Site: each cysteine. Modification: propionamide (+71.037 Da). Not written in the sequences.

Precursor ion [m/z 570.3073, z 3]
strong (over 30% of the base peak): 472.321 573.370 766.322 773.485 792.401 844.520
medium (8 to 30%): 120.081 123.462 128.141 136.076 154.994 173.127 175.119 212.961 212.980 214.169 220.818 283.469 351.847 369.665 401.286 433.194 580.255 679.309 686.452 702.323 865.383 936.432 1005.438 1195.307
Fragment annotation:
120.081	immonium F
175.119	y1
401.286	y3
433.194	b7^2
472.321	y4
573.370	y5
580.255	b4
686.452	y6
702.323	b6-CH4SO
766.322	b6
773.485	y7
844.520	y8
865.383	b7
936.432	b8
1005.438	b9-H2O
Suggested sequence: RM[+15.9949]FEGEVASLTAILR, secure, 99%
Formula: C74H125N21O23S
Calculated mass: 1707.8978 Da
Precursor error: +1.3 ppm
Share of listed intensity explained: 67%
Bonds covered: 9 of 14
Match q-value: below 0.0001
Measured neutral mass: 1707.900 Da

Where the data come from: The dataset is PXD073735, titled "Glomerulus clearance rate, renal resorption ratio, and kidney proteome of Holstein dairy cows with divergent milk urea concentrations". The sample analysed here came from Bos taurus. Sample details: strain: German Holstein; material: kidney cortex and medulla; medium: total mixed ration, 15% crude protein. The protease here was trypsin. Source instrument: Q Exactive HF.